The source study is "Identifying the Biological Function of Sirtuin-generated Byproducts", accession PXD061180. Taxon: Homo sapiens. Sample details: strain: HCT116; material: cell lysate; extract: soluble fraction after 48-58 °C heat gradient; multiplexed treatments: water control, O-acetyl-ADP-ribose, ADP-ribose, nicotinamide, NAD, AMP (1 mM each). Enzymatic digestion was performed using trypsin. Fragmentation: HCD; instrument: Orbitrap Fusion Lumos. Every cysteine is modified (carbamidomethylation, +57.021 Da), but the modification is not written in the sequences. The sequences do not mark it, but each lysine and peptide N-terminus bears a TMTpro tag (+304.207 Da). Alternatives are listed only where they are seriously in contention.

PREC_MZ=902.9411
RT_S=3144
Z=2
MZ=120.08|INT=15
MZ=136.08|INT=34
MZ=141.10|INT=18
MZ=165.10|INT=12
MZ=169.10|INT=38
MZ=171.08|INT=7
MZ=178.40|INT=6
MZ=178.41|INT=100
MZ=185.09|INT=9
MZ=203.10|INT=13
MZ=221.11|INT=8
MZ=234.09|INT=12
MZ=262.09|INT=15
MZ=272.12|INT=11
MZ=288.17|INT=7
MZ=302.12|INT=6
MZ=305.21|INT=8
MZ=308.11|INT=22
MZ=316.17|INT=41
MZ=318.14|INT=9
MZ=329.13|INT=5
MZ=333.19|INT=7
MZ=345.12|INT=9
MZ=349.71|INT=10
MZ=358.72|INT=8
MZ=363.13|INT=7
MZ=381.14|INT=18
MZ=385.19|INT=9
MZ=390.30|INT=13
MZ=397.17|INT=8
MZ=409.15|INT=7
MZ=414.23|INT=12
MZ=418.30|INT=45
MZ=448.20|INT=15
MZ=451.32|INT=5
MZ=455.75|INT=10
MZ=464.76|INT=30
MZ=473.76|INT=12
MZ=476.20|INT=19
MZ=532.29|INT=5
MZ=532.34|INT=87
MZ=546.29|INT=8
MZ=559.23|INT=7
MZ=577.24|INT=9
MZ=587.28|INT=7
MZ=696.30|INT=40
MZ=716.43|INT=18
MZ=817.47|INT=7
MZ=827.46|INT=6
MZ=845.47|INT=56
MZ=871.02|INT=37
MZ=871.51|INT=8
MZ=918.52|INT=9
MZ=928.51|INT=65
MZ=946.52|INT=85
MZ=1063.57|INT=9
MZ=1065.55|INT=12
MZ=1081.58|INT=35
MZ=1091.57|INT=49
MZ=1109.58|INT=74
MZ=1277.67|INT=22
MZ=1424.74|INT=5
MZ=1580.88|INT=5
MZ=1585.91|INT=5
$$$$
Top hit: INPSETYPAFCTT
Assignment confidence: 99%
Other contenders: nothing close
Chemical formula: C74[13C]7H122N16[15N]2O26S; Share of listed intensity explained: 69%; Protein match: Methionine--tRNA ligase, mitochondrial (MARS2, Q96GW9); Species: Homo sapiens; Neutral mass: 1803.868 Da
Assignments:
120.08 imm(F)
136.08 imm(Y)
141.10 internal PA-CO
169.10 internal PA
185.09 internal PS
203.10 y2-H2O
221.11 y2
234.09 internal CT-CO
262.09 internal CT
305.21 cleaved tag
308.11 internal FC
316.17 internal PAF
363.13 y3-H2O
381.14 y3
390.30 a1
409.15 internal FCT
418.30 b1
476.20 internal PAFC
532.34 b2
577.24 internal PAFCT
696.30 y6
716.43 b4
817.47 a5
827.46 b5-H2O
845.47 b5
918.52 a6
928.51 b6-H2O
946.52 b6
1081.58 a7
1091.57 b7-H2O
1109.58 b7
1277.67 b9
1424.74 b10